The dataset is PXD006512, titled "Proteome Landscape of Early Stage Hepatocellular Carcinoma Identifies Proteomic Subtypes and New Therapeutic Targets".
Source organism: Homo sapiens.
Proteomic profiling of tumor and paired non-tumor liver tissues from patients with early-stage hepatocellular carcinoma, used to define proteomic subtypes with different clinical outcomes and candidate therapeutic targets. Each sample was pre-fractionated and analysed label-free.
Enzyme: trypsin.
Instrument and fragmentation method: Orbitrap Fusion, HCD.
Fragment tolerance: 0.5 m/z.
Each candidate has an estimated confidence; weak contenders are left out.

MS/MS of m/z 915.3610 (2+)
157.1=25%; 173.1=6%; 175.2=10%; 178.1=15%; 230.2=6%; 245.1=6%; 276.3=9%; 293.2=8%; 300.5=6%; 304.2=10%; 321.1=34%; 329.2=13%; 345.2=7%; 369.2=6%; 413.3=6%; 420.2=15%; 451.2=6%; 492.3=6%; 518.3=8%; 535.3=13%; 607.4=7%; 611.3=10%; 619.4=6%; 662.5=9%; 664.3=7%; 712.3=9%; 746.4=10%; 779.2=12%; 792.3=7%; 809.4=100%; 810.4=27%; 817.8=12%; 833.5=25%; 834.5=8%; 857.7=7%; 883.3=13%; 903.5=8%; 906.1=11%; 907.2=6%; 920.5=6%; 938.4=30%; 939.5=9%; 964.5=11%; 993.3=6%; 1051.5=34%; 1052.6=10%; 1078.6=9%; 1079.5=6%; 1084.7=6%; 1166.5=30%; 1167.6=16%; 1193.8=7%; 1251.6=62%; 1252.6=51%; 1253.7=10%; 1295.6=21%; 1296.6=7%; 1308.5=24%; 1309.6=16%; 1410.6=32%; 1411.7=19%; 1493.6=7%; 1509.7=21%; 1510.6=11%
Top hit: C(cam)C(cam)VDEDLEPTC(cam)FER
Match probability: 0.99
Modifications: carbamidomethylation on C1, carbamidomethylation on C2 and carbamidomethylation on C11
Chemical formula: C73H112N20O29S3
Precursor error: +0.5 ppm
Share of listed intensity explained: 57%
Cleavages seen: 12 of 13
From protein: Dimethylaniline monooxygenase [N-oxide-forming] 4 (FMO4, P31512)
Residues: 20-33
Taxon: Homo sapiens
Measured neutral mass: 1828.707 Da
Peak assignments:
- 809.4: y6
- 321.1: b2
- 1051.5: y8
- 1410.6: y11
- 938.4: y7
- 1166.5: y9
- 810.4: y6 isotope
- 157.1: y1-H2O
- 1295.6: y10
- 1509.7: y12
- 1411.7: y11 isotope
- 1167.6: y9 isotope
- 420.2: b3
- 535.3: b4
- 779.2: b6
- 1510.6: y12 isotope
- 175.2: y1
- 746.4: y12-H2O++
- 304.2: y2
- 611.3: y4
- 1052.6: y8 isotope
- 939.5: y7 isotope
- 712.3: y5
- 293.2: a2
- 664.3: b5
- 792.3: y6-NH3
- 1296.6: y10 isotope
- 451.2: y3
- 920.5: y7-H2O
- 993.3: a8